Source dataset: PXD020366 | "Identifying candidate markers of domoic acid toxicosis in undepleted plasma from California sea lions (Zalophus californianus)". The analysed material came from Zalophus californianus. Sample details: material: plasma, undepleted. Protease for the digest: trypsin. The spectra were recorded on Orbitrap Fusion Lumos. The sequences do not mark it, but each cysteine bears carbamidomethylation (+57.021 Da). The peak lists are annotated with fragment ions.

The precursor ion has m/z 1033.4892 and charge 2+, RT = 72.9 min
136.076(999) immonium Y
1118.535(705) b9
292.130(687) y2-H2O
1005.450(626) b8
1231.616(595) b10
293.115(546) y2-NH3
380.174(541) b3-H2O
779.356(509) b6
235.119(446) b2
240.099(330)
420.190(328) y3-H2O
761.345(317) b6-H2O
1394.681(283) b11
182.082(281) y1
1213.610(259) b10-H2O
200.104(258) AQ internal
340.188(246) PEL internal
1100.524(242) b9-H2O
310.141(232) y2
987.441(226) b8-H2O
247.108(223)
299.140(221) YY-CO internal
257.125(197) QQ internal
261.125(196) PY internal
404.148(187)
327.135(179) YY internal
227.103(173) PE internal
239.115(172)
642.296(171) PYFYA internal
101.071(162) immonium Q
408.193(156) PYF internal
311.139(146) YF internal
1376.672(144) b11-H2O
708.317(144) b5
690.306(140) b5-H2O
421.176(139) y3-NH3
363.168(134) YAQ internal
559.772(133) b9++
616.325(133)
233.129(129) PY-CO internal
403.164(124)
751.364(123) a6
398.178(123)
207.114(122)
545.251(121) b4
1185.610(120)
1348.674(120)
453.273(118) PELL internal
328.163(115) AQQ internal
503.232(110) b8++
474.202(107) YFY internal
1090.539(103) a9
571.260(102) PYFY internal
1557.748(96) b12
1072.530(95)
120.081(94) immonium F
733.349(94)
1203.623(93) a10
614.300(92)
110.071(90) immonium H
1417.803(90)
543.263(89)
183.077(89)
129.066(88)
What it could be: {"HPYFYAPELLYYAQQY": 0.99}
Modifications: none
Chemical formula: C103H132N20O26
Share of listed intensity explained: 84%
Protein: Albumin (ALB, A0A6J2DJK1)
Position in protein: 170-185
Protein's organism: Zalophus californianus
Peptide ends: one end was not made by the enzyme
Residues the ladder does not order: H1-P2, Y3-F4, P7-E8, A13-Q14